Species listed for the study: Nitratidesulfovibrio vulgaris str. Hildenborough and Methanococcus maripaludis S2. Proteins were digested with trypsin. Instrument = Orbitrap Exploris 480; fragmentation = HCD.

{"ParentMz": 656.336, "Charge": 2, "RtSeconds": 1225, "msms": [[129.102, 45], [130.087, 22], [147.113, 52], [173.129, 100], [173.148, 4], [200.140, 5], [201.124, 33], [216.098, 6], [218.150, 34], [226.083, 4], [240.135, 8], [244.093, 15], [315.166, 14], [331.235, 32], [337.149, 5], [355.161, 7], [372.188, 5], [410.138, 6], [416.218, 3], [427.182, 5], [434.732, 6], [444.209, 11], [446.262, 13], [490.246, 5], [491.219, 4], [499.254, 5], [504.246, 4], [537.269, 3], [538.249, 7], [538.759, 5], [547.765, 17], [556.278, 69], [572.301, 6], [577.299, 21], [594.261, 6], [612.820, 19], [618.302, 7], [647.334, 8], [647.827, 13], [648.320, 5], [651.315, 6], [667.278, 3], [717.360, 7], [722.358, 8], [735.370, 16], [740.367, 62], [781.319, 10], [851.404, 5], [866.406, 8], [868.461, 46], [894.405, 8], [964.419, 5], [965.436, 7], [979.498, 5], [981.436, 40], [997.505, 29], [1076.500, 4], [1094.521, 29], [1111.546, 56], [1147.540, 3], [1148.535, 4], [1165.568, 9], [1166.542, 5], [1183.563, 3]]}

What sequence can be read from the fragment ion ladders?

From precursor m/z 656.336 and charge 2+, the neutral mass comes to 1310.657 Da.

Reading the y ions from the C-terminus, with water plus a proton (19.018) as the start:
y1 147.113: +128.095 = K
y2 218.150: +71.037 = A
y3 331.235: +113.085 = L/I
y4 446.262: +115.027 = D
y5 577.299: +131.037 = M
y6 740.367: +163.068 = Y
y7 868.461: +128.094 = K
y8 997.505: +129.044 = E
y9 1111.546: +114.041 = N
From the last y ion to the intact peptide (MH+): 200.12 = a gap consistent with L/I + S, or T + V

b series (read from the N-terminus; start 1.007, a proton):
b2 201.124: +200.117 = a gap consistent with L/I + S, or T + V
b3 315.166: +114.042 = N
b4 444.209: +129.043 = E
b5 572.301: +128.092 = K
b6 735.370: +163.069 = Y
b7 866.406: +131.036 = M
b8 981.436: +115.030 = D
b9 1094.521: +113.085 = L/I
b10 1165.568: +71.047 = A
Last b -> MH+ - H2O (whole peptide): 128.09 = K

Combined: [200.117 Da]NEKYMDLAK. These steps give only the mass of each gap. Any L could be I.

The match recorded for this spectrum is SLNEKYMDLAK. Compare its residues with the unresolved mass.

SL weighs 200.116, for the gap of 200.117.
Calculated mass 1310.654 Da; observed 1310.657 Da.

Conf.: 99%
Labelled peaks:
y1-H2O	129.102
y1-NH3	130.087
y1	147.113
a2	173.129
y2-H2O	200.140
b2	201.124
NE-CO internal	216.098
y2	218.150
NE-H2O internal	226.083
NE internal	244.093
b3	315.166
y3	331.235
NEK internal	372.188
YMD internal	410.138
a4	416.218
b4-NH3	427.182
y7++	434.732
b4	444.209
y4	446.262
y8-H2O++	490.246
b8++	491.219
y8++	499.254
b9-H2O++	538.759
b9++	547.765
y9++	556.278
b5	572.301
y5	577.299
y10++	612.820
p-H2O++	647.334
p-NH3++	647.827
b6-H2O	717.360
y6-H2O	722.358
b6	735.370
y6	740.367
b7	866.406
y7	868.461
y8-H2O	979.498
b8	981.436
y8	997.505
b9-H2O	1076.500
b9	1094.521
y9	1111.546
b10-H2O	1147.540
b10-NH3	1148.535
b10	1165.568